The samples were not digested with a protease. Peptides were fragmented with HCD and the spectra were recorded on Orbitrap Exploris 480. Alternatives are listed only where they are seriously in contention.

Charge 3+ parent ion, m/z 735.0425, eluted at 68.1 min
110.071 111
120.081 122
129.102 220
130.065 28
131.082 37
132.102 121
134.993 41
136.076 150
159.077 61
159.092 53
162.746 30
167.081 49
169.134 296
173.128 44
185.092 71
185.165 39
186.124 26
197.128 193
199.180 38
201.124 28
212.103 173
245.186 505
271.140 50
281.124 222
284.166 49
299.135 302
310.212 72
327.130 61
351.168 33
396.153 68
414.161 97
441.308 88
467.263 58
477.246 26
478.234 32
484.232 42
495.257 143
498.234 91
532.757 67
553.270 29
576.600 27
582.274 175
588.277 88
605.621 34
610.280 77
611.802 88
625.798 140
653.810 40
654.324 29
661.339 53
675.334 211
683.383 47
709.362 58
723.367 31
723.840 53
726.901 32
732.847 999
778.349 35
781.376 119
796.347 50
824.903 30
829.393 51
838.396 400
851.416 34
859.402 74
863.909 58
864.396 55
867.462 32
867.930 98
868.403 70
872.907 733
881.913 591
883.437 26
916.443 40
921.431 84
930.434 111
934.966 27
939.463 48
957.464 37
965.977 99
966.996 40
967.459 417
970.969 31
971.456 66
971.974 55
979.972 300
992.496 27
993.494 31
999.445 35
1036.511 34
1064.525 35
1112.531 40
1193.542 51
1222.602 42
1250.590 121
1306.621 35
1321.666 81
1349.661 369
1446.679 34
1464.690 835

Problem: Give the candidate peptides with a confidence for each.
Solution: SALGSHREEPWVDPNSPVLL 99%

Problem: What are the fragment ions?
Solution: y1 (132.102); y2 (245.186); y4 (441.308); b2 (159.077); b6 (553.270); b9 (967.459); b9++ (484.232); b10++ (532.757); b11 (1250.590); b11++ (625.798); b12 (1349.661); b12++ (675.334); b13 (1464.690); b13++ (732.847); b14++ (781.376); b15++ (838.396); b16++ (881.913); b17++ (930.434); b18++ (979.972); b19++ (1036.511); b13-H2O (1446.679); b13-H2O++ (723.840); b15-H2O++ (829.393); b16-H2O++ (872.907); b17-H2O++ (921.431); b18-H2O++ (970.969); b18-NH3++ (971.456); a2 (131.082); a9 (939.463); a11 (1222.602); a12 (1321.666); int SP-H2O (167.081); int PV-CO (169.134); int SP (185.092); int PV (197.128); int PN (212.103); int PNS-H2O (281.124); int PNS (299.135); int PVL (310.212); int DPN (327.130); int DPNS (414.161); int PNSPV (495.257); int PWVD (498.234); H immonium (110.071); W immonium (159.092)

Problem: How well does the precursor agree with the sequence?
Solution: The error is -0.6 ppm relative to the theoretical m/z of 735.0429.

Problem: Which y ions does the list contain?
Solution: y1, y2 and y4.

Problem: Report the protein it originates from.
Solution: Aldo-keto reductase family 1 member C1 (AKR1C1, Q04828, Homo sapiens), residues 217 to 236 (not unique: other genes encoding it, 1).